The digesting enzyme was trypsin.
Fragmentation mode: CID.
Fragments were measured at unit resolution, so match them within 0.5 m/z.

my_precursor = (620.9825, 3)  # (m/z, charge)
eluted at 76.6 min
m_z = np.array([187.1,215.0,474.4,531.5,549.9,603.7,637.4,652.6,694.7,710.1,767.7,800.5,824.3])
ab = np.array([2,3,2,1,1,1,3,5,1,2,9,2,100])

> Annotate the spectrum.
{"y3 +WLR": 474.4, "y4 +Y": 637.4, "y5 +Y": 800.5, "y9++": 652.6, "y11++ +DD": 767.7, "y12++ +L": 824.3, "b2 +TI": 215.0, "a2": 187.1}

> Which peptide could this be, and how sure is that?
TILDDFREAYYWLR [99%]

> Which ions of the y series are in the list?
y3, y4, y5, y9, y11 and y12.

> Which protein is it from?
dolichyl-diphosphooligosaccharide--protein glycotransferase (CGI_10012206, K1PH13), residues 529 to 542 (other genes whose proteins hold it: 3).

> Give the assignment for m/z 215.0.
m/z 215.0 is identified as b2, representing the first 2 residues (TI), charge 1+.

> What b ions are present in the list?
b2.